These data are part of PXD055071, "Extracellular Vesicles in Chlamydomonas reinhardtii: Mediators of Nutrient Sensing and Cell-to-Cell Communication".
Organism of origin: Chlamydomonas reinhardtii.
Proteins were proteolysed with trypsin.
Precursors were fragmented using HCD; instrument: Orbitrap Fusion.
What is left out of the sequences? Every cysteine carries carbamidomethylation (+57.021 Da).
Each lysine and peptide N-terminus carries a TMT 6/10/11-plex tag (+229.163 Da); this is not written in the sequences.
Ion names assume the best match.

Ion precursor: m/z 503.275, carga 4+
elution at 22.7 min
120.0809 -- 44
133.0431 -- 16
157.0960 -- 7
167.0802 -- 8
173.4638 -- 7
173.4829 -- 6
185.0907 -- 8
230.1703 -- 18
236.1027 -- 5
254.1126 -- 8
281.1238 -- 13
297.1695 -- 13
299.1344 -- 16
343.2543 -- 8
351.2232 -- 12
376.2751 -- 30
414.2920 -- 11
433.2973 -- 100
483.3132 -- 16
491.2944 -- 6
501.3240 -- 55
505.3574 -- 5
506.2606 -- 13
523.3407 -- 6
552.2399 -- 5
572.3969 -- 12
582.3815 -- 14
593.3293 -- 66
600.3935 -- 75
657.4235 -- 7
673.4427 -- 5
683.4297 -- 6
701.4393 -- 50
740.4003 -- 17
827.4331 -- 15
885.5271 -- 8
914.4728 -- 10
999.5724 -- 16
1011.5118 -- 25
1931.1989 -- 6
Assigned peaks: y2 at 433.2973, b4 at 600.3935, y3 at 593.3293, b3 at 501.3240, b5 at 701.4393, F immonium at 120.0809, y1 at 376.2751, y7 at 1011.5118, cleaved tag at 230.1703, y4 at 740.4003, b3-H2O at 483.3132, internal PSN at 299.1344, C(cam) immonium at 133.0431, b8 at 999.5724, y5 at 827.4331, b4-H2O at 582.3815, internal PSN-H2O at 281.1238, y3++ at 297.1695, y7++ at 506.2606, a4 at 572.3969, b2 at 414.2920, y6 at 914.4728, b1 at 343.2543, internal PS-H2O at 167.0802, b7 at 885.5271, internal PS at 185.0907, internal PS-CO at 157.0960, b5-H2O at 683.4297, a5 at 673.4427
Ranking:
* LASVTPSNPSSFCGK, 99%
Modifications: only the fixed ones
Calculated monoisotopic mass: 2009.0658 Da
Explained intensity: 90%
Cleavages seen: 13 of 14
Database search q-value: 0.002
Taxon: Chlamydomonas reinhardtii
Measured neutral mass: 2009.071 Da
Residues the ladder does not order: P6-S7